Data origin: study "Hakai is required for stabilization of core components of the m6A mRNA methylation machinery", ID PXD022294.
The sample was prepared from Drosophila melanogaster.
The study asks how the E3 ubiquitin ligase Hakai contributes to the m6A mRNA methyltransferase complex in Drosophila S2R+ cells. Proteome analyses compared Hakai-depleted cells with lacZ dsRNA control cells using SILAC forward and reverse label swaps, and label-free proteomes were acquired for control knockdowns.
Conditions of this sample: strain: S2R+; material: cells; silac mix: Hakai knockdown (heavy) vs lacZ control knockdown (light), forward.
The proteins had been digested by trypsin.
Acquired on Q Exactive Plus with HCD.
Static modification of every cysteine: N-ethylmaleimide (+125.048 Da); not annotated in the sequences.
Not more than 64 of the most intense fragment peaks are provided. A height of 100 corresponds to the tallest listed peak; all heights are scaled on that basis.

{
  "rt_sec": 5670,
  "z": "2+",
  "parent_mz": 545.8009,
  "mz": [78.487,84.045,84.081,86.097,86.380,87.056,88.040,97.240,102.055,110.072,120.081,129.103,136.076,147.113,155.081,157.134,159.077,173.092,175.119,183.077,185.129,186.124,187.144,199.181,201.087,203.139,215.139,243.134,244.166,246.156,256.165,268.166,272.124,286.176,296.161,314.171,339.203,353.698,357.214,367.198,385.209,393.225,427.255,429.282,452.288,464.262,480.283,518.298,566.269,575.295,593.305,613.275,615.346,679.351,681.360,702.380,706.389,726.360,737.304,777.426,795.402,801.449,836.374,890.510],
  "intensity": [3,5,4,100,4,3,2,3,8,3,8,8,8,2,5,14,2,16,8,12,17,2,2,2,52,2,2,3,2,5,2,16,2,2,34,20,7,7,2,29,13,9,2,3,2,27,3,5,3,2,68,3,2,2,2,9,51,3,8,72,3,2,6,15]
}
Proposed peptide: EAIAIEAFAR
Reliability: near certain
Not ruled out: none close
PTMs: none; Molecular formula: C49H79N13O15; Monoisotopic mass: 1089.5819 Da; Error: +4.9 ppm; Matched intensity: 82%; Cleavages seen: 8 of 9; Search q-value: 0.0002; Protein: T-complex protein 1 subunit beta (CCT2, Q9W392); Protein's organism: Drosophila melanogaster
Fragment assignments:
  84.045 imm. E-H2O
  86.097 imm. L/I
  102.055 a(1)
  120.081 imm. F
  157.134 int AI-CO
  173.092 a(2)
  175.119 y(1)
  183.077 b(2)-H2O
  185.129 int AI
  201.087 b(2)
  215.139 int IE-CO
  243.134 int IE
  246.156 y(2)
  256.165 int AIA
  286.176 a(3)
  296.161 b(3)-H2O
  314.171 b(3)
  353.698 y(6)(2+)
  357.214 a(4)
  367.198 b(4)-H2O
  385.209 b(4)
  393.225 y(3)
  427.255 int IAIE
  464.262 y(4)
  480.283 b(5)-H2O
  575.295 y(5)-H2O
  593.305 y(5)
  706.389 y(6)
  777.426 y(7)
  890.510 y(8)